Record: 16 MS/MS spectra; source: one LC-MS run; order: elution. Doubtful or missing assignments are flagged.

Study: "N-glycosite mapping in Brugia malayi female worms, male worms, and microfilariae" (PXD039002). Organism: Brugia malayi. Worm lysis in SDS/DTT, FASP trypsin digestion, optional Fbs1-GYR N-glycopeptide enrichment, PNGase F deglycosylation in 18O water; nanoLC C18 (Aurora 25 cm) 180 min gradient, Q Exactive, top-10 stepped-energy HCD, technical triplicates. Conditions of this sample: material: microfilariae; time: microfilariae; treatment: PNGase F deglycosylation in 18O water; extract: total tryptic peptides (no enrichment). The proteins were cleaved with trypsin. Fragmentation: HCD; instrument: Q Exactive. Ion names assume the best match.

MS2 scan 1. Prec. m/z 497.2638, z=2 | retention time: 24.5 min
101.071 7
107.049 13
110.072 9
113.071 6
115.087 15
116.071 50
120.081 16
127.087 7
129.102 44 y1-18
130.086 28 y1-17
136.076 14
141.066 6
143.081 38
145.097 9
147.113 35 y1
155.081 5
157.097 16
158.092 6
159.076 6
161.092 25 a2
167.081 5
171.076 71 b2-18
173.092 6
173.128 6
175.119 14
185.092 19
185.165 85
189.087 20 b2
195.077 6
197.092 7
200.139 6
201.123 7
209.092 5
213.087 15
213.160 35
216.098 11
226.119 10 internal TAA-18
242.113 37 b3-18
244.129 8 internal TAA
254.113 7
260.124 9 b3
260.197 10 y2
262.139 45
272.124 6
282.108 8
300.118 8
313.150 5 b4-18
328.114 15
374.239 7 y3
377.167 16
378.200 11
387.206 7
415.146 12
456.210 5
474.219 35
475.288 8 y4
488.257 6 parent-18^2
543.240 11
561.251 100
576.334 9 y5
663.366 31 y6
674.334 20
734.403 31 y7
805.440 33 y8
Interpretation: STAASTTNLK
Probability correct: 99%

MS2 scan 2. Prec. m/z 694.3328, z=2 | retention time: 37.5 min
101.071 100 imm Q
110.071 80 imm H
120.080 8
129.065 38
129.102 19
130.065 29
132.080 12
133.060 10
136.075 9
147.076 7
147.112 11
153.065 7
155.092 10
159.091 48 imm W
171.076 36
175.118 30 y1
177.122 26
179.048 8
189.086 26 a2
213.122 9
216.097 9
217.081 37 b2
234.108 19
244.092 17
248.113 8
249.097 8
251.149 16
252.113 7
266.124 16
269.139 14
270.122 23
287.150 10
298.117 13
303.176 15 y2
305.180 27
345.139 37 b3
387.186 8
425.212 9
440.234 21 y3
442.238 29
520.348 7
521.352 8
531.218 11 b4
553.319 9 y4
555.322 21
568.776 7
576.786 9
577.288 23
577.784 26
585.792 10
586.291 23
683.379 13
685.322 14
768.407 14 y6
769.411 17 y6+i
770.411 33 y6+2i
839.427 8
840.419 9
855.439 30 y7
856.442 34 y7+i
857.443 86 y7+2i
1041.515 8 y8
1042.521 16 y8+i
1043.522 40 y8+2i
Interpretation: TDQWSSQLHQR with an M+2 precursor
Probability correct: 99%

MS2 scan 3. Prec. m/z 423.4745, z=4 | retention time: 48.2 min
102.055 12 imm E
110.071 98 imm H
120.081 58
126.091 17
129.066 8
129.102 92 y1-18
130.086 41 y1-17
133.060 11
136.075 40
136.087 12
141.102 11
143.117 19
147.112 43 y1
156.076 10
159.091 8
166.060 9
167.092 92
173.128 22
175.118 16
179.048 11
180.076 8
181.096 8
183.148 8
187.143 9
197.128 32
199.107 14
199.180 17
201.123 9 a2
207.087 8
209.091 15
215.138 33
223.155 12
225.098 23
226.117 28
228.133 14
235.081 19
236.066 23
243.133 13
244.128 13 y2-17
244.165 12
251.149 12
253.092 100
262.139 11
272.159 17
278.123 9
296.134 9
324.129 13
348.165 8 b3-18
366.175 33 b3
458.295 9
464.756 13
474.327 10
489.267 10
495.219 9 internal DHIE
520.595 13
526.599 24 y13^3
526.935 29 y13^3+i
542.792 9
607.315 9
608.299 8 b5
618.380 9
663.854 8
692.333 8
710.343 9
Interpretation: IDHIELTEH[Carbamidomethyl]TALNK
Probability correct: 35%
Other candidates: something else 65%

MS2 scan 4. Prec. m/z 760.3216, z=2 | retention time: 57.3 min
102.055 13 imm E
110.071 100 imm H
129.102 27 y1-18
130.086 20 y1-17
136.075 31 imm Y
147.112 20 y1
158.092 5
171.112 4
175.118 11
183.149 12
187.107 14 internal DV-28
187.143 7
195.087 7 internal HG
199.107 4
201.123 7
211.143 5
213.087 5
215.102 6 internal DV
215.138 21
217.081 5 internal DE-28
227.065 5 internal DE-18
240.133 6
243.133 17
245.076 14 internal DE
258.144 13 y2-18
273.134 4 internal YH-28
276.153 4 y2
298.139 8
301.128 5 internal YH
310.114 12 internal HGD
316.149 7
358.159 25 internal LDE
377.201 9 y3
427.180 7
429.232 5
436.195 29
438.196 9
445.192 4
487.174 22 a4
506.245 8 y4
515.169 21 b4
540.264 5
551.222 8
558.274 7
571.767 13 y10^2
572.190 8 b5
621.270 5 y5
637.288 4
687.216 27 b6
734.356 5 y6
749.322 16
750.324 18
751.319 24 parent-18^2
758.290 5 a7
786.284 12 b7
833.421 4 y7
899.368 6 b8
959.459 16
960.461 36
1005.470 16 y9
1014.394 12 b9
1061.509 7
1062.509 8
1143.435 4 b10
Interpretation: C[Pyro-carbamidomethyl]AYHGDVLDETEK
Probability correct: 70%
Other candidates: something else 30%

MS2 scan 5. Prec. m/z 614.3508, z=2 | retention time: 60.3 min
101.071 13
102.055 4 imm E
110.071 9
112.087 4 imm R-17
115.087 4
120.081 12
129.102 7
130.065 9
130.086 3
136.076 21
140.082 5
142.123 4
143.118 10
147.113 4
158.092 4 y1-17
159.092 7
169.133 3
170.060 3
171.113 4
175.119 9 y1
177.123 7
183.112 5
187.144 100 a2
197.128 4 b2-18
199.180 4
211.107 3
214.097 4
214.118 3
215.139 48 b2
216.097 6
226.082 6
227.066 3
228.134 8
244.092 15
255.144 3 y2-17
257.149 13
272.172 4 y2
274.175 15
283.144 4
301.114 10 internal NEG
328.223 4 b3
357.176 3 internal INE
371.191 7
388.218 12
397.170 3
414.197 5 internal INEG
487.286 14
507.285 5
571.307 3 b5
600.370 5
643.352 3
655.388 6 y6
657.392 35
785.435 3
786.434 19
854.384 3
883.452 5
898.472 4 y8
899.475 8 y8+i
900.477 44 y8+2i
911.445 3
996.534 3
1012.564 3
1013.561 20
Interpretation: TLINEGLVNPR with an M+2 precursor
Probability correct: 75%
Other candidates: something else 25%

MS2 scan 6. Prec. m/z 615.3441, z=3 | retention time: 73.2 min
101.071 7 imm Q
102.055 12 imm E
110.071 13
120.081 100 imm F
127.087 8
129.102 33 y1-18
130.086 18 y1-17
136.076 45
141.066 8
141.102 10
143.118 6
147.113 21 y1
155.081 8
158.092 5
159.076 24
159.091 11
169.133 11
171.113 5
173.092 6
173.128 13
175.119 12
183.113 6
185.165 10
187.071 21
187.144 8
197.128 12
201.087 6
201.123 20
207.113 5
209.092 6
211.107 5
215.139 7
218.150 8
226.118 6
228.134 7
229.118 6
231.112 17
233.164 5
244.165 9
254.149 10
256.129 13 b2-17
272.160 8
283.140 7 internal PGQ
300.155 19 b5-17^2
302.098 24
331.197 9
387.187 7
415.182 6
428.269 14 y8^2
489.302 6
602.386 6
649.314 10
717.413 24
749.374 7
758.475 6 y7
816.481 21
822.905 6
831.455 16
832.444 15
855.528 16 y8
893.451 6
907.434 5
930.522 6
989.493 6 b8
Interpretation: [Carbamidomethyl]-SKLTEPFEPGQTLLVK
Probability correct: 20%
Other candidates: SK[Carbamidomethyl]LTEPFEPGQTLLVK 15%; something else 65%
The doubt is over which residue is modified.

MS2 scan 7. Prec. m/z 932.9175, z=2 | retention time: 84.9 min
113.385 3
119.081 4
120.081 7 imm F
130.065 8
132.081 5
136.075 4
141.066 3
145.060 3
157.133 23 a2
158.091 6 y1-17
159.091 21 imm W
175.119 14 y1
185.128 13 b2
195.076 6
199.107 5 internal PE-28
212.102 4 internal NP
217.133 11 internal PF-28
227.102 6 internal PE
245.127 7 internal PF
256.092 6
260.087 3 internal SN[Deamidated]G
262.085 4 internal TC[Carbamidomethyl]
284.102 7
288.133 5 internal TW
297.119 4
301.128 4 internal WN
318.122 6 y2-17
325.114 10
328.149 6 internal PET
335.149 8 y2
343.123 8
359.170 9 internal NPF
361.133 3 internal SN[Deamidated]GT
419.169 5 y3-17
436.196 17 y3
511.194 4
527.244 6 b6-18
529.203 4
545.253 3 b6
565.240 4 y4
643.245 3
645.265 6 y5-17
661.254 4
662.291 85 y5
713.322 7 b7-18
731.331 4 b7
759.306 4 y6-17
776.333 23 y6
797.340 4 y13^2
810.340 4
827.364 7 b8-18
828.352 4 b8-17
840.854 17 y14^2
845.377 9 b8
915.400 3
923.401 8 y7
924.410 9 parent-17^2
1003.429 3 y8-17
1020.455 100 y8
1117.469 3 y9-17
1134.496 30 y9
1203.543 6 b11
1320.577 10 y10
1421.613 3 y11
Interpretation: ALSN[Deamidated]GTWNPFNPETC[Carbamidomethyl]R
Probability correct: 95%

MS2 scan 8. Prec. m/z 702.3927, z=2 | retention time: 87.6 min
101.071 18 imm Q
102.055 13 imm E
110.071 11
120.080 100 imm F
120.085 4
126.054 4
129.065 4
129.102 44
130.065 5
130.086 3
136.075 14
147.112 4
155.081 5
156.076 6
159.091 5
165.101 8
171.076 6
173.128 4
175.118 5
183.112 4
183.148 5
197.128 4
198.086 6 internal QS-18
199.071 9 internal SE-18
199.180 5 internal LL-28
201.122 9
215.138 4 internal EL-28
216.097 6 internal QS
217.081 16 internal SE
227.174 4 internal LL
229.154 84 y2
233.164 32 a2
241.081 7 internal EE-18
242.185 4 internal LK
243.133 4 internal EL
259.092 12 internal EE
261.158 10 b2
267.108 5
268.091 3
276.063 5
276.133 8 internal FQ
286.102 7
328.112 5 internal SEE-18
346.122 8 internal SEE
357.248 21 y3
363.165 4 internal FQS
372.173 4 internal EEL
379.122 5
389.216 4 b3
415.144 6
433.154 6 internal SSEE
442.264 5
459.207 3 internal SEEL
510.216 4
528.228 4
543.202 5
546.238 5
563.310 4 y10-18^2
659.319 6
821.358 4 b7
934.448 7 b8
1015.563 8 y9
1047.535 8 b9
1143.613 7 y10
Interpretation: LFQSSEELLKPL
Probability correct: 99%

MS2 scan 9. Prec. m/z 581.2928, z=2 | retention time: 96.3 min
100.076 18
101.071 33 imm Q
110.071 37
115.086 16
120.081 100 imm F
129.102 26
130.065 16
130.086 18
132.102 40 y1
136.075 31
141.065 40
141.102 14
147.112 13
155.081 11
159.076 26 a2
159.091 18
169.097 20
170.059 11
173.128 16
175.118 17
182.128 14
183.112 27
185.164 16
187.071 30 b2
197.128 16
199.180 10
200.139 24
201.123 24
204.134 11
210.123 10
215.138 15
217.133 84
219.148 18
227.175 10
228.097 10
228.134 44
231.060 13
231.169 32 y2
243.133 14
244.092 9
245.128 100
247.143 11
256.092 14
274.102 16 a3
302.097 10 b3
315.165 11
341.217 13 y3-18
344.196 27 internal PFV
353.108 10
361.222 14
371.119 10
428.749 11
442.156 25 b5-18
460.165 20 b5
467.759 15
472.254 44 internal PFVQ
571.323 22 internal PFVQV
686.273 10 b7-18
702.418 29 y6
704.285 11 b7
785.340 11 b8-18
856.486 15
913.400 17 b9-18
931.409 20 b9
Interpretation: ADDGTPFVQVL
Probability correct: 99%

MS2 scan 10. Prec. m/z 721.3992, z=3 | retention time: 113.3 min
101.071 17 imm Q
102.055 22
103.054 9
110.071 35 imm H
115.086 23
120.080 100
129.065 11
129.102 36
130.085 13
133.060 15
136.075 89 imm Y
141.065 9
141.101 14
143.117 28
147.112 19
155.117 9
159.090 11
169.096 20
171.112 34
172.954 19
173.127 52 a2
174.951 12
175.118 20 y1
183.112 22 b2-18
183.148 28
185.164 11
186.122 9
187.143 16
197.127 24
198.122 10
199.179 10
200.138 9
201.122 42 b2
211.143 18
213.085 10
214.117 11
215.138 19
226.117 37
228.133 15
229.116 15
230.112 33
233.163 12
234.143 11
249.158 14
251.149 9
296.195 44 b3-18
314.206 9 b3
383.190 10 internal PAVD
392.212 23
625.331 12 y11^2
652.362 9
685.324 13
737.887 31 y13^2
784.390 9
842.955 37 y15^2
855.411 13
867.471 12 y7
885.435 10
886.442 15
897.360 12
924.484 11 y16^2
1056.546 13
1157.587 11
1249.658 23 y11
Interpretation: LSLYPLPQPAVDINQHISR with an M+1 precursor
Probability correct: 90%

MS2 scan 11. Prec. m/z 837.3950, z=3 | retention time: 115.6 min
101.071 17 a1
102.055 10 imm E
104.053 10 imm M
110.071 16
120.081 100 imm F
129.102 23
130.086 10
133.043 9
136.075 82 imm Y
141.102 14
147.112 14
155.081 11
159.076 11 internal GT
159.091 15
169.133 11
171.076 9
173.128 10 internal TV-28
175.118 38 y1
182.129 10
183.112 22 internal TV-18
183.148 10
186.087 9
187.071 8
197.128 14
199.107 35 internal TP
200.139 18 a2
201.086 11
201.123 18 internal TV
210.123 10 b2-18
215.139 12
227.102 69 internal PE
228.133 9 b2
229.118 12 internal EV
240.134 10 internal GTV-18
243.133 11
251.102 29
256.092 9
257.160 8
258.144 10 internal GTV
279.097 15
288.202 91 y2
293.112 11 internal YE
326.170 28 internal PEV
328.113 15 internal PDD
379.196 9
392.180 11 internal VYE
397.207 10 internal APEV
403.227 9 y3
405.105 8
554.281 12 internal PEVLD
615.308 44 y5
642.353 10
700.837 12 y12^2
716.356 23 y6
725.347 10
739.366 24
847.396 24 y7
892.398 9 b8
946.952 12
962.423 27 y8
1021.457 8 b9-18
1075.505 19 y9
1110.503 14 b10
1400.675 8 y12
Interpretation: QVYEN[Deamidated]GTVFAPEVLDMTPDDIR
Probability correct: 90%
Other candidates: Q[Deamidated]VYENGTVFAPEVLDMTPDDIR 5%
The doubt is over which residue is modified.

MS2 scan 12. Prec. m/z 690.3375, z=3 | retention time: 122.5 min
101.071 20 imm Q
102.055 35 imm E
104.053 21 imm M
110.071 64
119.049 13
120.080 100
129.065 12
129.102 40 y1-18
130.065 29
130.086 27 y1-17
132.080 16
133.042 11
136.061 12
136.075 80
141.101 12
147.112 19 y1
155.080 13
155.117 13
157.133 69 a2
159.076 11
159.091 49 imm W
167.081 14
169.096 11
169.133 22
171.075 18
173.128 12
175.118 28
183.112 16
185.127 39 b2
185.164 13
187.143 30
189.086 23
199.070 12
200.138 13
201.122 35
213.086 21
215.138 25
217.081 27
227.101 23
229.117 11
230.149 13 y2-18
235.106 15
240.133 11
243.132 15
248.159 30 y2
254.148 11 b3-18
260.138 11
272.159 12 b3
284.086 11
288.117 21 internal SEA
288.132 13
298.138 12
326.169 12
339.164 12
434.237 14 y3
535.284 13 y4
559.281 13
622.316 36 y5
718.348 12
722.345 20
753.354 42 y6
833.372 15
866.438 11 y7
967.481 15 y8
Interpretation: ALSEASGQDIETLMSTWTK with an M+1 precursor
Probability correct: 99%

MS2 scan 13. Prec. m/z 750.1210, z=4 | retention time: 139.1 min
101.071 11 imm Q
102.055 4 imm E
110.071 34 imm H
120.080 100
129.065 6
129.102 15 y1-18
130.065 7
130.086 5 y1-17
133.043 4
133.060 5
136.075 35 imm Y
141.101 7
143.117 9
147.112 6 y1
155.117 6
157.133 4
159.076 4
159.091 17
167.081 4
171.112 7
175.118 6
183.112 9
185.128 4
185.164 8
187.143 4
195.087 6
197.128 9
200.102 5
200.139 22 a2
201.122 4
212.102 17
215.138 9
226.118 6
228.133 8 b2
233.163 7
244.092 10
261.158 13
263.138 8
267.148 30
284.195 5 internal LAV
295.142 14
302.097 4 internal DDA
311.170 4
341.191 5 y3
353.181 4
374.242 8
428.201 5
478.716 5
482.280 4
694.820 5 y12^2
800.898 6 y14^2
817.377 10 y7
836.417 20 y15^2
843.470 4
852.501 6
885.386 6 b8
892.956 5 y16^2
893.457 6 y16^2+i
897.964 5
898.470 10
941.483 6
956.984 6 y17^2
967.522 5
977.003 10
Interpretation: NIDQLDDAAQQLAVLVNDDKPYSEHGK with an M+1 precursor
Probability correct: 90%

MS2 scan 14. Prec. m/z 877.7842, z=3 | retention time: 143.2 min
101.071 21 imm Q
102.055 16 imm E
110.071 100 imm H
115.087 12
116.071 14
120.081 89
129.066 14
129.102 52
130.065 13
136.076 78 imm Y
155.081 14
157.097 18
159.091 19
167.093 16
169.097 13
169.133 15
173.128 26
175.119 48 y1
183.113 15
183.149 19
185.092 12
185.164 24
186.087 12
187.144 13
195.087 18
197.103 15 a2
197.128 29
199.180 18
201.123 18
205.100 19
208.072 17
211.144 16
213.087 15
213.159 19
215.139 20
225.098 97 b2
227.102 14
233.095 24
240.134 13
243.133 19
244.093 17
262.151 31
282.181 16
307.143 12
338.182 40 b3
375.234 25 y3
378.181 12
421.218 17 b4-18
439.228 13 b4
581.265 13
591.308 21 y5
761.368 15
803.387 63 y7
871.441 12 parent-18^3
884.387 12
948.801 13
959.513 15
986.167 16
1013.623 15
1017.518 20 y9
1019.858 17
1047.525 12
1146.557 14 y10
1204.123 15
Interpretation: SHLTVLQDAYDKLETIPDTDSLR with an M+1 precursor
Probability correct: 90%

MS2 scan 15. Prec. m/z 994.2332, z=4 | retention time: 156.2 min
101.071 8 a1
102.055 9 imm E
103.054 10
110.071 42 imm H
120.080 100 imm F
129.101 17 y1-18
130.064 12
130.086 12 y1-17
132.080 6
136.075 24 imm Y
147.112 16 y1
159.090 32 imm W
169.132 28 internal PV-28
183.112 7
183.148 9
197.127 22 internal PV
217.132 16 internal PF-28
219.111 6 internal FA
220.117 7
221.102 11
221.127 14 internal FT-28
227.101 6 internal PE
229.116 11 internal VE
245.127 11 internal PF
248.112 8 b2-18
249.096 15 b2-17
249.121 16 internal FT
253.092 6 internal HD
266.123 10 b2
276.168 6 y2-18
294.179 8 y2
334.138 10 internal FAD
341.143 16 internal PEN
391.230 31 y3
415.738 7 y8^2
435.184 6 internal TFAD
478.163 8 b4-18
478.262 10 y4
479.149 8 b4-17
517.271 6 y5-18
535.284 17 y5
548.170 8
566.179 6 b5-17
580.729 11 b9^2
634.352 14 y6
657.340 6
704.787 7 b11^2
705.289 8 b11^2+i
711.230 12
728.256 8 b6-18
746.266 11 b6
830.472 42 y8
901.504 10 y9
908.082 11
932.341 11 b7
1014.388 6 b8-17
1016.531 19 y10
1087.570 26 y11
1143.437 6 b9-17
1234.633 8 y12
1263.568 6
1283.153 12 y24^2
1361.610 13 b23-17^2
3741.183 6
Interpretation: QHDDSYWVEFTPENIGVHQIEITFADAPVVGSPFK with an M+1 precursor
Probability correct: 90%

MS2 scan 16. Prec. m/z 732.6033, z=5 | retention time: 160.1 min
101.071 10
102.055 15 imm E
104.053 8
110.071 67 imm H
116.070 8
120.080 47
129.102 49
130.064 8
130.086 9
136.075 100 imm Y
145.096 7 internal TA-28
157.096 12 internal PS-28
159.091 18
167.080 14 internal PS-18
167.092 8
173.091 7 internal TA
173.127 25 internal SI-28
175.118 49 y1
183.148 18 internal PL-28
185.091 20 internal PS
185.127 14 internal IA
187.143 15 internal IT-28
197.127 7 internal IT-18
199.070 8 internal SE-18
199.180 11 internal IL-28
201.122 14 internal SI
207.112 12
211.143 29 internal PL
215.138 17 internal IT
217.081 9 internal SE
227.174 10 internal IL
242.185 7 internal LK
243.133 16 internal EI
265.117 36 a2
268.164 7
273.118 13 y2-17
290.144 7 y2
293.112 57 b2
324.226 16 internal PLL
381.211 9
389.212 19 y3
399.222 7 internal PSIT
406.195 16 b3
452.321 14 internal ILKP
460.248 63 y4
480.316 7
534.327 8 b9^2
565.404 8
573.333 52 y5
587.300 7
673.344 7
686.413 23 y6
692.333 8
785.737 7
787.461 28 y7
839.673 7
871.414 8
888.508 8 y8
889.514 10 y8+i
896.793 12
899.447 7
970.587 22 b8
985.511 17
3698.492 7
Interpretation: YEILKPLLPSITAYSEIHKDIENTTTLIAVDR with an M+2 precursor
Probability correct: 90%